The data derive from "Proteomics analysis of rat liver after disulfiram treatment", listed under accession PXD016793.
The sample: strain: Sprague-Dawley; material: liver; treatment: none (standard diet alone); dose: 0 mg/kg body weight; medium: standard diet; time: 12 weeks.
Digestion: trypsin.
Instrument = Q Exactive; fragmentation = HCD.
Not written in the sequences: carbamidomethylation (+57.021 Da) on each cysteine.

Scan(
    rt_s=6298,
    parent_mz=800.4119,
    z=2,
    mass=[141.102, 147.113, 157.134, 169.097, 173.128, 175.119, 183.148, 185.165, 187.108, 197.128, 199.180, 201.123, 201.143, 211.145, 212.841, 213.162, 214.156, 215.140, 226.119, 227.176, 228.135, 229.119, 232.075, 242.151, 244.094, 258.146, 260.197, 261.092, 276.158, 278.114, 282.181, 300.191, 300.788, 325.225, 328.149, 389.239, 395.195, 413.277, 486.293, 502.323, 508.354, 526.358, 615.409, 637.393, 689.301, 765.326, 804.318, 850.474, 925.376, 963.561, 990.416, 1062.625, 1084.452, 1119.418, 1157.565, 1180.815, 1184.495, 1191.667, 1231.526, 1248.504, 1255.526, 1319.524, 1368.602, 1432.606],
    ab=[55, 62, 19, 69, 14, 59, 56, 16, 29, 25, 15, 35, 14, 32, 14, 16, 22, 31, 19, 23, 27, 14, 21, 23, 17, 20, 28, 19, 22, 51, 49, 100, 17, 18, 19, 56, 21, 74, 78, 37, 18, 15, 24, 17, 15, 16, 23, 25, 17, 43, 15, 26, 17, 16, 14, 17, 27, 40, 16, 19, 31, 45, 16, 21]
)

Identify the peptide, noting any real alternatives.
GGYMEVINLHPEIK
Confidence: firm, 99%

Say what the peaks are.
y1 = 147.11, y2 = 260.20, b3 = 278.11, y3 = 389.24, y4 = 486.29, y7 = 850.47, y8 = 963.56, y9 = 1062.63, y10 = 1191.67
Likely interfering peptide: APLAEEWDYMTM[Oxidation]K [z=2] - b2 = 169.10, b3 = 282.18, y3 = 395.20, y5 = 689.30, y10 = 1319.52, y11 = 1432.61